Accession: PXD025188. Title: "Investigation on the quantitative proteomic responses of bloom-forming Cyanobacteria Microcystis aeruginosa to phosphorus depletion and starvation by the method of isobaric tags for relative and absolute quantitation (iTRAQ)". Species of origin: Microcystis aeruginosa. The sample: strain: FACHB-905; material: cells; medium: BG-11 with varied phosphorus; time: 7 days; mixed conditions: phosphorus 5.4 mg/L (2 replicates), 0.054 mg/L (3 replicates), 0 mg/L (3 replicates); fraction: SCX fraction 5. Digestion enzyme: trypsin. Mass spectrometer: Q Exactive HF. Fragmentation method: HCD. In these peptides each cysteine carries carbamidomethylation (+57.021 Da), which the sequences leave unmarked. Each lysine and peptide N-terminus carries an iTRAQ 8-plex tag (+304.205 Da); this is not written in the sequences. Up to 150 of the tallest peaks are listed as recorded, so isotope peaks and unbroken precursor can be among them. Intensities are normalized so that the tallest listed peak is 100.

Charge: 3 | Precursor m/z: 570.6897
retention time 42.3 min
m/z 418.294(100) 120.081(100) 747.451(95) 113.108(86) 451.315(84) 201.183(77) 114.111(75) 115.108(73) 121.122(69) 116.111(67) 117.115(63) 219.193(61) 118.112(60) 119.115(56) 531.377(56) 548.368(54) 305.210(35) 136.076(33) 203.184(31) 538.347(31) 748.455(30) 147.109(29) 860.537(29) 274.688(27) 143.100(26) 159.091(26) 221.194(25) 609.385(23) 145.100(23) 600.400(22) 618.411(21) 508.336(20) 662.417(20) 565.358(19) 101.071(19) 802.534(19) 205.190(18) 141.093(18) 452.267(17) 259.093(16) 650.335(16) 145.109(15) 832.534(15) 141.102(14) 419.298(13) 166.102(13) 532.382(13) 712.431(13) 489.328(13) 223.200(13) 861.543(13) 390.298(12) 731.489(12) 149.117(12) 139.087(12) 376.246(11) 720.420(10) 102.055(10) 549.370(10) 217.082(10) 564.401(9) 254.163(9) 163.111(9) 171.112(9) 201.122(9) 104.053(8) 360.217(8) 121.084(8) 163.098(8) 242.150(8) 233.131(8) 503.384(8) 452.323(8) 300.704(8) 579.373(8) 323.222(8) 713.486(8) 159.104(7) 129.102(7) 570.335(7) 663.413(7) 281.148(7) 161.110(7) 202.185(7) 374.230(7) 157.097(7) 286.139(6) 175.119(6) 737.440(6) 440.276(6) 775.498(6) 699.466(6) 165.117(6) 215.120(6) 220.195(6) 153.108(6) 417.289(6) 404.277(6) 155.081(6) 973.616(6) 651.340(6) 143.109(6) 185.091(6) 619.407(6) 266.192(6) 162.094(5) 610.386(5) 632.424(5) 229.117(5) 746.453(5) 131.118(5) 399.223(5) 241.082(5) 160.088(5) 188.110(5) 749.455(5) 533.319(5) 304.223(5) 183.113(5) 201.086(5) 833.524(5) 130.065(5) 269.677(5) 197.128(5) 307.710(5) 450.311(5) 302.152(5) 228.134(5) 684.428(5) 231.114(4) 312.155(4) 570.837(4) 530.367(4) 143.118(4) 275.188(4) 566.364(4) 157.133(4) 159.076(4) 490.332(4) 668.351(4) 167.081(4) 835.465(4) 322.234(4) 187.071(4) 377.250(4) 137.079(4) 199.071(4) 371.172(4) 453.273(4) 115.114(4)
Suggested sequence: LITDILQASK 0.99
PTMs: only the fixed ones | Precursor mass error: -4.4 ppm | Explained intensity: 47% | Bonds covered: 9 of 9 | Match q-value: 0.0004 | Organism: Microcystis aeruginosa | Neutral mass: 1709.047 Da | Order not shown by the fragments: none
Labelled peaks: Imm-Q = 101.071; tag reporter = 113.108; tag reporter = 114.111; tag reporter = 115.108; tag reporter = 115.114; tag reporter = 116.111; tag reporter = 117.115; tag reporter = 118.112; tag reporter = 119.115; tag reporter = 121.122; y2++ = 269.677; intact tag = 305.210; y4-H2O++ = 360.217; a1 = 390.298; b1 = 418.294; b1 isotope = 419.298; y1 = 451.315; a2 = 503.384; b2 = 531.377; b2 isotope = 532.382; y2 = 538.347; y3 = 609.385; y3 isotope = 610.386; b3 = 632.424; y4-NH3 = 720.420; y4 = 737.440; b4 = 747.451; b4 isotope = 748.455; b4 2nd isotope = 749.455; a5 = 832.534; b5 = 860.537; b5 isotope = 861.543; b6 = 973.616